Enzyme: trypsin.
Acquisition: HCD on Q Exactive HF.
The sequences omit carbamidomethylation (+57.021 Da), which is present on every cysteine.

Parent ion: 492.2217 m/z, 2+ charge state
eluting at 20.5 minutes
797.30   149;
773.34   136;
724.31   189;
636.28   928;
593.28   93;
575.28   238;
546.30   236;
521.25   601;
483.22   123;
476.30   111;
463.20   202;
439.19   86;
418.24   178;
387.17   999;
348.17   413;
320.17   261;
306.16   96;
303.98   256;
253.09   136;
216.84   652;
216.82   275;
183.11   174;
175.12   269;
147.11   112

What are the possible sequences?
[Gln->pyro-Glu]-QVHDTNMR, near certain

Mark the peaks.
175.12 is y1, 306.16 is y2, 521.25 is y4, 636.28 is y5, 773.34 is y6, 387.17 is y6^2, 348.17 is b3, 463.20 is b4, 183.11 is a2, 320.17 is a3, 483.22 is prec-H2O^2, 253.09 is internal HD

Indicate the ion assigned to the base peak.
The peak at m/z 387.17 is the ion y6^2, which here means the last 6 residues (HDTNMR), charge 2+.

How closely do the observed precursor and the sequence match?
We calculate m/z 492.2218, so the error is -0.2 ppm.

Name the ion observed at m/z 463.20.
The peak at m/z 463.20 comes from b4, that is, the first 4 residues (QVHD), charge 1+.

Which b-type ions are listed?
b3 and b4.